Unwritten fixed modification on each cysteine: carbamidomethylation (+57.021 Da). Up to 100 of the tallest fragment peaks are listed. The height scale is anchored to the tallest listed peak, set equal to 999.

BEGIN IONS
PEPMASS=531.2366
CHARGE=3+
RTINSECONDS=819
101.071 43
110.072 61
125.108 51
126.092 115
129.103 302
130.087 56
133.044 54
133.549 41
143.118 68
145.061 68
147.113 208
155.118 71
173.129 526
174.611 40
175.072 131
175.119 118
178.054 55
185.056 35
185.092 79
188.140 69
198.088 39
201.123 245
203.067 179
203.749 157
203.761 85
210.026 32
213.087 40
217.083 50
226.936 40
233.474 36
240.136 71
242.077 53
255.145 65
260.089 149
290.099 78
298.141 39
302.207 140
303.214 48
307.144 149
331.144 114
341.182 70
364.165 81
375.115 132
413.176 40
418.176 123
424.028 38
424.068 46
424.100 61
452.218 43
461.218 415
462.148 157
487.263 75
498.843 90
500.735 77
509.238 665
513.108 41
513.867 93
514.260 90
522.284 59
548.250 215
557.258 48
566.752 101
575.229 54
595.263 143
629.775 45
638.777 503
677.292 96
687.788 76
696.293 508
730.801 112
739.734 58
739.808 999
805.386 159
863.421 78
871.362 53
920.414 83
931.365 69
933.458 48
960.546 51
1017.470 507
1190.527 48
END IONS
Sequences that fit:
1) LSDSGDPDKESPGCK (confidence 99%)
Elemental formula: C63H102N18O28S; Mass error: +3.0 ppm; Backbone bonds with an ion: 14 of 14; Neutral mass: 1590.688 Da; Stretches of unproven order: none
Assigned peaks: 147.11 y1, 307.14 y2, 364.17 y3, 461.22 y4, 548.25 y5, 677.29 y6, 805.39 y7, 920.41 y8, 1017.47 y9, 509.24 y9++, 566.75 y10++, 595.26 y11++, 638.78 y12++, 696.29 y13++, 739.81 y14++, 201.12 b2, 575.23 b6, 129.10 y1-H2O, 130.09 y1-NH3, 629.78 y12-H2O++, 730.80 y14-H2O++, 298.14 b3-H2O, 173.13 a2, 145.06 int(SG), 175.07 int(SD-CO), 185.06 int(SD-H2O), 185.09 int(SP), 203.07 int(SD), 213.09 int(DP), 217.08 int(ES), 242.08 int(DSG-H2O), 260.09 int(DSG), 290.10 int(SDS), 341.18 int(PDK), 375.12 int(DSGD), 557.26 int(PDKES), 133.04 immonium C(cam)

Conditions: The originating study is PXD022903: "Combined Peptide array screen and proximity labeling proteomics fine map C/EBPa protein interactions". organism=Homo sapiens. Protein digestion was performed with trypsin. Fragmentation | HCD.